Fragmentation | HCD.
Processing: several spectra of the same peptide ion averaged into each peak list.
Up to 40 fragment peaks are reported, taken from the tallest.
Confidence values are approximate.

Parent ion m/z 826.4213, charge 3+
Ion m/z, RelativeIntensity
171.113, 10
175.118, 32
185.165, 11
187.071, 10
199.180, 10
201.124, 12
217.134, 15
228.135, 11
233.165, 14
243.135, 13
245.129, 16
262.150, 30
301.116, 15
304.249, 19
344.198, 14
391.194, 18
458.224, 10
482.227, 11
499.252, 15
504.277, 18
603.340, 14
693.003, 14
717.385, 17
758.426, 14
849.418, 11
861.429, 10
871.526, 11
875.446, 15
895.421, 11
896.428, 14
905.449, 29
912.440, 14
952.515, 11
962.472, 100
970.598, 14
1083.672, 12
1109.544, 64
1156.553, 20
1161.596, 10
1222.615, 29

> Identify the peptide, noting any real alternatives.
GDINVANDLPFVLFGGMNVLESR
Probability: 0.99
Competing matches: -

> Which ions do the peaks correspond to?
VA internal	171.113
y1	175.118
IN internal	228.135
LE internal	243.135
y2-NH3	245.129
y2	262.150
AND internal	301.116
PFV internal	344.198
y3	391.194
b5-NH3	482.227
b5	499.252
y4	504.277
y5	603.340
y6	717.385
b9-NH3	895.421
y8	905.449
b9	912.440
y9	962.472
y10	1109.544
b11	1156.553
y11	1222.615

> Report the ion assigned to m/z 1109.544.
Peak at m/z 1109.544, assigned y10: the last 10 residues (FGGMNVLESR), charge 1+.